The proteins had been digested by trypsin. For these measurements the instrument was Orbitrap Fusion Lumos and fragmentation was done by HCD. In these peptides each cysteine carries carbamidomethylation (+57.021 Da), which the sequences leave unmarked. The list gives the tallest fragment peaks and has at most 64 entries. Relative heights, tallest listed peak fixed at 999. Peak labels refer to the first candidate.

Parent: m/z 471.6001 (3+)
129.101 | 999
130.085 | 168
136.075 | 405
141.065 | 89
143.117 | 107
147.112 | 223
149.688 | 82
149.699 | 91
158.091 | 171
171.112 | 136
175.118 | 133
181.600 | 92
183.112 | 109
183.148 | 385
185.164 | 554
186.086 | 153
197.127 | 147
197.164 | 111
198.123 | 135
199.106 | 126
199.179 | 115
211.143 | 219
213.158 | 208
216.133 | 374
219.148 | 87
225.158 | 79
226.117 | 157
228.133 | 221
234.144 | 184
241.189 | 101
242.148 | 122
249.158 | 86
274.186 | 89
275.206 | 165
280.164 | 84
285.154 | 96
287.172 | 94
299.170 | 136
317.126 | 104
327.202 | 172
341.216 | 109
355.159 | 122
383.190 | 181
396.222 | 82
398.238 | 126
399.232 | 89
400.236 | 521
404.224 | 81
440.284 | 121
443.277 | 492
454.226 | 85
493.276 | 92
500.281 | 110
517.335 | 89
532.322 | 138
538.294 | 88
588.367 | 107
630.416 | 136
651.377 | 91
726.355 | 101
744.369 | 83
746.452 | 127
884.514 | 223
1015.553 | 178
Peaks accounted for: y1-H2O = 129.101, y1-NH3 = 130.085, y1 = 147.112, a2 = 185.164, b2 = 213.158, y2-H2O = 216.133, y2 = 234.144, internal-GVQ = 285.154, internal-LNA = 299.170, internal-NAM = 317.126, b3 = 327.202, internal-VQL = 341.216, b4 = 398.238, y5 = 588.367, b8 = 726.355, y9 = 884.514, y10 = 1015.553
Potential peptides:
- VLNAMGT(-h2o)GVQLLSK | 0.45
- VLNAMGTGVQLLS(-h2o)K | 0.35
- something else | 0.20
The fragments leave the site open.
Measured neutral mass: 1411.778 Da